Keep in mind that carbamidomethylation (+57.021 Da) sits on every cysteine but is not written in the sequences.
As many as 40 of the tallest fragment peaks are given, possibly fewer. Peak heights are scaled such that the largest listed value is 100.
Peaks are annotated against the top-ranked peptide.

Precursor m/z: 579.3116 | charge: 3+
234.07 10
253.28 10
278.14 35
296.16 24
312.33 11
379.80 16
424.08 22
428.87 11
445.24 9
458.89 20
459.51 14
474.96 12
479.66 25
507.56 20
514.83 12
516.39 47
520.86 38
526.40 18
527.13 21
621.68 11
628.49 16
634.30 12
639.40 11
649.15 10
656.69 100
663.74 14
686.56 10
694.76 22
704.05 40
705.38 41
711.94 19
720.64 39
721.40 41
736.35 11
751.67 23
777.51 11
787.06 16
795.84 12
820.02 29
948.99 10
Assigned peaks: 234.07 = y2 +SK, 253.28 = y5(2+) +GTL, 634.30 = y6 +Q[Deamidated], 705.38 = y7 +A, 479.66 = y9(2+) +HD, 628.49 = y12(2+) +LKG, 656.69 = y13(2+) +G, 720.64 = y14(2+) +K, 296.16 = b3 +SAH, 424.08 = b4 +K, 458.89 = b9(2+), 516.39 = b10(2+) +D, 795.84 = b16(2+), 278.14 = b3-H2O
Call: SAHKGLKGHDAQ[Deamidated]GTLSK
How sure: 85%
PTMs: deamidation on Q12; Monoisotopic mass: 1734.9013 Da; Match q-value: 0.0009; Organism: Bos taurus; Neutral mass: 1734.913 Da

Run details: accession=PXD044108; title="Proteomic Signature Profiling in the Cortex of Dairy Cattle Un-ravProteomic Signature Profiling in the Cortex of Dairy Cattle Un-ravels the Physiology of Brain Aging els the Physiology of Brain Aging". Sample organism: Bos taurus. Experimental condition: material: brain cortex; health: healthy; treatment: adult (7-12 years). Digestion of the proteins employed trypsin. Which instrument and fragmentation? LTQ Orbitrap and CID. Fragment tolerance: 0.5 m/z.